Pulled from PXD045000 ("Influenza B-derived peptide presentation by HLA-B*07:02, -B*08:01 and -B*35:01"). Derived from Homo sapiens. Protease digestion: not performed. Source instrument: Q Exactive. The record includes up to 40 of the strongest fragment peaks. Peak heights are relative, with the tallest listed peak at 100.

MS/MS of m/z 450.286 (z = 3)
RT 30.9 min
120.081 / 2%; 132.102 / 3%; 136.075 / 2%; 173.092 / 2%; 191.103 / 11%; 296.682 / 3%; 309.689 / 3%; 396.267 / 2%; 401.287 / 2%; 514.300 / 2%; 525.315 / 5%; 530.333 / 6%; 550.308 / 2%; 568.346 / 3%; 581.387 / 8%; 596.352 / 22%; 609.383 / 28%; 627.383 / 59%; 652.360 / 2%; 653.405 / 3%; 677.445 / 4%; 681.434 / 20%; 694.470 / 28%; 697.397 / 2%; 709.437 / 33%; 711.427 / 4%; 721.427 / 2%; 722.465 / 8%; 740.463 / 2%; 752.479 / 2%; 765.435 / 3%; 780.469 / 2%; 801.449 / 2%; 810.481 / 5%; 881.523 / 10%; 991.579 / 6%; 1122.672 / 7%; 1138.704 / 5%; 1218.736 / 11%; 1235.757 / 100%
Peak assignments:
132.102,y1 +L
401.287,y3 +RL
530.333,y4 +E
627.383,y5 +P
740.463,y6 +L
1138.704,y9 +RKN
1235.757,y10 +P
609.383,b5
722.465,b6 +L
1218.736,y10-17
296.682,b5-17^2
581.387,a5
694.470,a6
Putative peptide: LPRKNLPERLL
Confidence: 99%
Also possible: none in contention
Mods: none
Elemental formula: C61H109N19O15
Cleavages seen: 7 of 10
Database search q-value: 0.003
From protein: Clustered mitochondria protein homolog (CLUH, O75153)
Residues: 367-377
Species: Homo sapiens
Stretches of unproven order: R3-N5, R9-L10